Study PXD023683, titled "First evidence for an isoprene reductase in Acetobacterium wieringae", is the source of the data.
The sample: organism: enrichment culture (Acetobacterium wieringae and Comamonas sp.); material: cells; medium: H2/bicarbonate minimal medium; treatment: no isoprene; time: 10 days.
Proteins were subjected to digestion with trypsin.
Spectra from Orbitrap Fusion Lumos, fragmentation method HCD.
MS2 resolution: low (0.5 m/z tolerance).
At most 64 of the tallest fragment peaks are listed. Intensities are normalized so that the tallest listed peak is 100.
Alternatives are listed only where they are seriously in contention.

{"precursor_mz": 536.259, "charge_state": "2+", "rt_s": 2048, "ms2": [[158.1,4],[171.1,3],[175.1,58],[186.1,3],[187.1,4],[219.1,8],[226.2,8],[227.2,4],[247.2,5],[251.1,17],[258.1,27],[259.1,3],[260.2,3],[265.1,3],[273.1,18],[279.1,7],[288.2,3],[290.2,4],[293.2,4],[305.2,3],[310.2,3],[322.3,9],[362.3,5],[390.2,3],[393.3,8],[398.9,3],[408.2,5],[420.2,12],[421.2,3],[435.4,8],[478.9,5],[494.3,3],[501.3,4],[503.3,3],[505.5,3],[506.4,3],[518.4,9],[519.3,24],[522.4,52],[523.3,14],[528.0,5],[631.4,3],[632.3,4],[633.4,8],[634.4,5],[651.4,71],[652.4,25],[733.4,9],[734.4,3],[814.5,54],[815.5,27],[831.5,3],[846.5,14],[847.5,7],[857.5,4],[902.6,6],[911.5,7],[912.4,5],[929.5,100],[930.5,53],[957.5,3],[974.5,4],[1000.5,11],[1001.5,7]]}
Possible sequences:
1. AADYESLFR	leaning
2. AADYESIFR	doubtful
Neutral mass: 1070.503 Da
Interpreted peaks, taking the likeliest candidate: {"y7": 929.5, "y5": 651.4, "y1": 175.1, "y6": 814.5, "y7 13C": 930.5, "y4": 522.4, "y6 13C": 815.5, "b3": 258.1, "y5 13C": 652.4, "y4 13C": 523.3, "y8": 1000.5, "y2": 322.3, "b7-17": 733.4, "a4": 393.3, "y3": 435.4, "y5-18": 633.4, "y8 13C": 1001.5, "y7-18": 911.5, "y1-17": 158.1, "y2-17": 305.2, "b7-17 13C": 734.4, "b4": 421.2}